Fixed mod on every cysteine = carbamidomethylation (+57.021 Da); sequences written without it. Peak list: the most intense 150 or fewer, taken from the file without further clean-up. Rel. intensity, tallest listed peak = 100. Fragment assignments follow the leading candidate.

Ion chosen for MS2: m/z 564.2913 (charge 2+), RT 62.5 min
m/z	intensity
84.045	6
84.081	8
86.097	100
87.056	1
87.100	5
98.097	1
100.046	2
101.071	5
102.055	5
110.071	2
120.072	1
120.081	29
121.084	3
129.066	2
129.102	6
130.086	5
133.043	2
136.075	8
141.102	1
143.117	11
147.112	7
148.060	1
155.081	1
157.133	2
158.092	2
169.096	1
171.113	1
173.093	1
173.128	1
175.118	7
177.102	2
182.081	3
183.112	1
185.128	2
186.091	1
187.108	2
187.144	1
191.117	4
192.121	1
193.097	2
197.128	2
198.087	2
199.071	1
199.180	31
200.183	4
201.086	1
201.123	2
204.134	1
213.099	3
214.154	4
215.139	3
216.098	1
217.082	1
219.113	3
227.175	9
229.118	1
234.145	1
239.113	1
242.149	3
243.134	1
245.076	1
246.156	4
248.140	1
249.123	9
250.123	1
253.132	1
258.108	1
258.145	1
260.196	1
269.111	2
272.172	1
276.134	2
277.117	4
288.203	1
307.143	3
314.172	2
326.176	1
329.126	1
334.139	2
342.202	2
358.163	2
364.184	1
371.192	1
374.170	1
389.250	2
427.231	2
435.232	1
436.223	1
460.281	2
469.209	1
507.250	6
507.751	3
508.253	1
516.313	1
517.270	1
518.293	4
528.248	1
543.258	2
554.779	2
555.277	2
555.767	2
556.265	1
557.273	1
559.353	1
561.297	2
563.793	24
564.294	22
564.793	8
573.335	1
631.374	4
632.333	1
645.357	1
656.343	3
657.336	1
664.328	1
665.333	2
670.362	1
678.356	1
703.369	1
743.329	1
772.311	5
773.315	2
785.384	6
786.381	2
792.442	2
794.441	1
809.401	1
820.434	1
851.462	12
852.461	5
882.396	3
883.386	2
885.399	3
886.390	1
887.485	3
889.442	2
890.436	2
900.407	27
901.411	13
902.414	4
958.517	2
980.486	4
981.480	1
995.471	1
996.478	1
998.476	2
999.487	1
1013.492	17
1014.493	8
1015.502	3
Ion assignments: imm L/I = 86.097, imm F = 120.081, y7 = 851.462, a2 = 249.123, imm Y = 136.075, y1 = 175.118, imm E-H2O = 84.045, imm L/I isotope = 87.100, imm E = 102.055, y7 isotope = 852.461, b2 = 277.117, y5 = 631.374, y4 = 518.293, imm F isotope = 121.084, b3 = 334.139, y3 = 389.250, y1-NH3 = 158.092, y6 = 794.441, y2 = 288.203
Proposed peptide: FEGYIETLR
Reliability: 85%
Molecular formula: C52H78N12O16; Calculated mass: 1126.5659 Da; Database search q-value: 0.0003; Neutral mass: 1126.568 Da; Specificity: one end was not made by the enzyme

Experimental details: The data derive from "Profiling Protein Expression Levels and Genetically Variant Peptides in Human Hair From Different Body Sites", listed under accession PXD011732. The sample analysed here came from Homo sapiens. enzyme=trypsin. Fragmentation was carried out by HCD, with Q Exactive as the instrument.